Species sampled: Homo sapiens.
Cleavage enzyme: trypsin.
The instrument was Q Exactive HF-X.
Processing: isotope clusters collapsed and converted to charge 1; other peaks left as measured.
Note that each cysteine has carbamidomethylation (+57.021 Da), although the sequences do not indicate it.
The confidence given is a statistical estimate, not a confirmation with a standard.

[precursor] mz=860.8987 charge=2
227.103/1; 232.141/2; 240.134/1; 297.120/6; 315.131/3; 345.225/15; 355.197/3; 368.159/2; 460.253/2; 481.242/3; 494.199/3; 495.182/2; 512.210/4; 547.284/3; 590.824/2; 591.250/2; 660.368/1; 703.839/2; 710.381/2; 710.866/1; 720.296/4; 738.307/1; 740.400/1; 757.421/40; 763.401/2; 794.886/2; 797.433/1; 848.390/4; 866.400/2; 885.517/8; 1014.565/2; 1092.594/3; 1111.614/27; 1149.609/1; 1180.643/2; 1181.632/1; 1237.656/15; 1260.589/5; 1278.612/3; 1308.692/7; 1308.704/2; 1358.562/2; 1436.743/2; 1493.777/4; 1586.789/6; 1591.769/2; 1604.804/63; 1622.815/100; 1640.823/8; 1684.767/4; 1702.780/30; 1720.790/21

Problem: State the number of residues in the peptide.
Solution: It contains 16 residues.

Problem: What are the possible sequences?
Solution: EGQAGS[Phospho]PEKPLSDLGR (confidence 0.99)

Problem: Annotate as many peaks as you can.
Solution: 232.14 y2 | 297.12 b3-H2O | 315.13 b3 | 345.23 y3 | 355.20 int PEK | 368.16 b4-H2O | 460.25 y4 | 512.21 b6-H3PO4 | 547.28 y5 | 590.82 y11-H3PO4²⁺ | 660.37 y6 | 703.84 y13²⁺ | 738.31 b8-H3PO4 | 740.40 y7-NH3 | 757.42 y7 | 866.40 b9-H3PO4 | 885.52 y8 | 1014.57 y9 | 1111.61 y10 | 1180.64 y11-H3PO4 | 1237.66 y12-H3PO4 | 1260.59 y11-H2O | 1278.61 y11 | 1308.69 y13-H3PO4 | 1358.56 b13-H2O | 1436.74 y14-H3PO4 | 1493.78 y15-H3PO4 | 1720.79 precursor

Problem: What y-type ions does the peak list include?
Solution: y2, y3, y4, y5, y6, y7, y8, y9, y10, y11 and y13.

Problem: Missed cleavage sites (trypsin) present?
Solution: Count: 0.

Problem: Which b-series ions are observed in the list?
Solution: b3.